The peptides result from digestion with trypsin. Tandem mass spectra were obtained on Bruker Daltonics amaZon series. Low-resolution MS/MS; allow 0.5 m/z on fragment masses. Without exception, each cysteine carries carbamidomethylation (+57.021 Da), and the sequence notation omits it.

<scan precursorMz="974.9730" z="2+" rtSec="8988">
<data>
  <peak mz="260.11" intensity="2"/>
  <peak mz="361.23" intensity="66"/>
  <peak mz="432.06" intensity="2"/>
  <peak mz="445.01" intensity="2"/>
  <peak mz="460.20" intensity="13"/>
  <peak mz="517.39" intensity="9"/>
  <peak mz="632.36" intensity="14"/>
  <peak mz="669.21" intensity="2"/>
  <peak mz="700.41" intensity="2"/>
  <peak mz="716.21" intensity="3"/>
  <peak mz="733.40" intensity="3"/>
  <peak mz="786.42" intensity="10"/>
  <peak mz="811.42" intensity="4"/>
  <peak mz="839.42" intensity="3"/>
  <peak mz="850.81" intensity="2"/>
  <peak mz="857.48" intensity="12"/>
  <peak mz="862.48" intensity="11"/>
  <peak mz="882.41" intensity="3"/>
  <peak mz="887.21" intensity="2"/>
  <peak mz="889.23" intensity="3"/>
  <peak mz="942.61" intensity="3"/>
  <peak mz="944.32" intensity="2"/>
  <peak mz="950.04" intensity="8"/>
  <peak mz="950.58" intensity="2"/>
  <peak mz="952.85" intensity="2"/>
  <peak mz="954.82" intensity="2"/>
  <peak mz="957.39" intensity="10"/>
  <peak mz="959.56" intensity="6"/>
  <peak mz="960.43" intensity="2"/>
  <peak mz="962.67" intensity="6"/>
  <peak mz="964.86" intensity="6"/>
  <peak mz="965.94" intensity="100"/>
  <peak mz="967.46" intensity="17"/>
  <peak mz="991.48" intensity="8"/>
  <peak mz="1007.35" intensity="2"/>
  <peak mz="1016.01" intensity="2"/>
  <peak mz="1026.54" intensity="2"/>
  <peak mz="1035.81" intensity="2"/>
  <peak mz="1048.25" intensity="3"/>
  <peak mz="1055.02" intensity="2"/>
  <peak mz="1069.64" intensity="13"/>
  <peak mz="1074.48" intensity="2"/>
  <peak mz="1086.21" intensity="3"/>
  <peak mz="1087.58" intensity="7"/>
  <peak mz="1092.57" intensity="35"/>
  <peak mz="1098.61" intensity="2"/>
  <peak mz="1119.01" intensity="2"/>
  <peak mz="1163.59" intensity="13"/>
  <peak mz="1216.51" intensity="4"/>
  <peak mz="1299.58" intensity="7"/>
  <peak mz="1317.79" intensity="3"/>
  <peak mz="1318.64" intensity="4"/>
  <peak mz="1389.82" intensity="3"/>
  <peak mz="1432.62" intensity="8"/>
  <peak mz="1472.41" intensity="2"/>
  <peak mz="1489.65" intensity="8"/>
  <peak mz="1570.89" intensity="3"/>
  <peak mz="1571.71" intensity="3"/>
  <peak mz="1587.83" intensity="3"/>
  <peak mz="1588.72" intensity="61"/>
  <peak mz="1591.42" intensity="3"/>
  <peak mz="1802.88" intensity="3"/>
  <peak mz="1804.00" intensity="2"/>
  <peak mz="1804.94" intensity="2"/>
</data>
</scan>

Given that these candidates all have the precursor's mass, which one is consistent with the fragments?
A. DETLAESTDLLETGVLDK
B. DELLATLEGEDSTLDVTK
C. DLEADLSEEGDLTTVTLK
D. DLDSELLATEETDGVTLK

D = DLDSELLATEETDGVTLK.

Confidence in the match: 99%
Peaks accounted for: [(260.11, "y2"), (361.23, "y3"), (460.20, "y4"), (517.39, "y5"), (632.36, "y6"), (733.40, "y7"), (862.48, "y8"), (991.48, "y9"), (1092.57, "y10"), (1163.59, "y11"), (1389.82, "y13"), (786.42, "b7"), (857.48, "b8"), (1087.58, "b10"), (1216.51, "b11"), (1432.62, "b13"), (1489.65, "b14"), (1588.72, "b15"), (1802.88, "b17"), (1074.48, "y10-H2O"), (1587.83, "y15-H2O"), (839.42, "b8-H2O"), (1069.64, "b10-H2O"), (1299.58, "b12-H2O"), (965.94, "precursor-H2O++"), (1804.00, "b17 isotope")]